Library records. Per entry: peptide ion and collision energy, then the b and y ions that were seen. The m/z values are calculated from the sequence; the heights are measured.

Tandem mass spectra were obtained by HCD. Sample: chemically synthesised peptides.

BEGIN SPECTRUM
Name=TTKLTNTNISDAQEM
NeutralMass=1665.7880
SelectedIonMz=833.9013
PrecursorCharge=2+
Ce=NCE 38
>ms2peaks
150.06(1.00) [y1]
203.10(0.23) [b2]
279.10(0.14) [y2]
331.20(0.23) [b3]
407.16(0.09) [y3]
437.74(0.10) [b8^2]
444.28(0.44) [b4]
478.20(0.09) [y4]
545.33(0.19) [b5]
595.31(0.13) [b11^2]
659.37(0.14) [b6]
760.42(0.13) [b7]
874.46(0.43) [b8]
987.55(0.17) [b9]
END SPECTRUM

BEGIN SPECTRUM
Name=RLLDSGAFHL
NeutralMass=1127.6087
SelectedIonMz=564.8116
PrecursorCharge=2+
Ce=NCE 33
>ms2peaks
132.10(0.03) [y1]
269.16(0.41) [y2]
416.23(0.04) [y3]
498.30(0.20) [b4]
499.26(0.12) [b9^2]
631.32(0.04) [y6]
642.36(0.06) [b6]
713.39(0.37) [b7]
859.43(0.02) [y8]
860.46(1.00) [b8]
997.52(0.02) [b9]
END SPECTRUM

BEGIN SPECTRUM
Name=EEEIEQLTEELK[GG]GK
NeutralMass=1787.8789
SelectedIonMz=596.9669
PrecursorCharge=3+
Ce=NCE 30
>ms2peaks
147.11(0.09) [y1]
204.13(0.42) [y2]
259.09(0.24) [b2]
280.18(0.02) [y4^2]
388.14(0.20) [b3]
409.22(0.04) [y6^2]
446.27(0.56) [y3]
459.75(0.18) [y7^2]
501.22(0.14) [b4]
516.29(0.11) [y8^2]
559.36(0.52) [y4]
580.32(0.13) [y9^2]
630.26(0.15) [b5]
644.84(0.10) [y10^2]
688.40(0.70) [y5]
701.38(0.06) [y11^2]
758.32(0.23) [b6]
765.90(0.07) [y12^2]
817.44(0.87) [y6]
871.40(0.09) [b7]
918.49(1.00) [y7]
1031.57(0.32) [y8]
1159.63(0.06) [y9]
1288.67(0.03) [y10]
END SPECTRUM

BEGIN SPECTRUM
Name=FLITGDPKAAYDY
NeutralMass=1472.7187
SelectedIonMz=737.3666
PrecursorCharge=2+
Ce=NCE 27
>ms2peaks
182.08(0.16) [y1]
261.16(1.00) [b2]
297.11(0.21) [y2]
374.24(0.12) [b3]
460.17(0.02) [y3]
475.29(0.06) [b4]
532.31(0.01) [b5]
607.29(0.02) [y11^2]
647.34(0.05) [b6]
827.39(0.40) [y7]
942.42(0.02) [y8]
999.44(0.10) [y9]
1014.56(0.04) [b10]
1100.49(0.23) [y10]
1177.63(0.03) [b11]
1213.57(0.14) [y11]
1292.65(0.04) [b12]
END SPECTRUM